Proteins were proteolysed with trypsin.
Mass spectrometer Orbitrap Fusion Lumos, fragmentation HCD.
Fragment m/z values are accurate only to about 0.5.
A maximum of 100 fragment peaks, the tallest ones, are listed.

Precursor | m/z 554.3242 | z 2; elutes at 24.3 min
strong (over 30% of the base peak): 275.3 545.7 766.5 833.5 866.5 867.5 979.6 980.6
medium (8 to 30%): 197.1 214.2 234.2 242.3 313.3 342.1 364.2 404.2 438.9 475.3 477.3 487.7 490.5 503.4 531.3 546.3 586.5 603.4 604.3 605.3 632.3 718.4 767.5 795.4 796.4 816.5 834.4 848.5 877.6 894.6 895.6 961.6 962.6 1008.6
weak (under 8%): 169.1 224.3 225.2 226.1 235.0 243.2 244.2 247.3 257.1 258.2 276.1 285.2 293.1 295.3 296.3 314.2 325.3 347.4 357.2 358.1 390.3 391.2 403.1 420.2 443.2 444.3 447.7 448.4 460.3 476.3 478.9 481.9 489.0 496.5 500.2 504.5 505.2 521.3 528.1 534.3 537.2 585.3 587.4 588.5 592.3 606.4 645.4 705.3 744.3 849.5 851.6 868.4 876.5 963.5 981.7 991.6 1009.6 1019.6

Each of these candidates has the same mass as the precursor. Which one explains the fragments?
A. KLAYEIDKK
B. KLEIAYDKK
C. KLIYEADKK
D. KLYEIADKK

A
Matching the b and y ions to the spectrum gives 15 for A, 9 for B, 10 for C and 10 for D.

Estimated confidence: firm
Annotation: 866.5 = y7; 979.6 = y8; 275.3 = y2; 867.5 = y7 13C; 980.6 = y8 13C; 545.7 = parent-H2O++; 833.5 = b7; 834.4 = b7 13C; 795.4 = y6; 962.6 = y8-NH3; 961.6 = b8; 503.4 = y4; 718.4 = b6; 214.2 = a2; 848.5 = y7-H2O; 242.3 = b2; 605.3 = b5; 796.4 = y6 13C; 632.3 = y5; 313.3 = b3; 490.5 = y8++; 816.5 = b7-NH3; 588.5 = b5-NH3; 390.3 = y3; 225.2 = b2-NH3; 963.5 = y8-NH3 13C; 504.5 = y4 13C; 295.3 = b3-H2O; 606.4 = b5 13C; 285.2 = a3; 224.3 = b2-H2O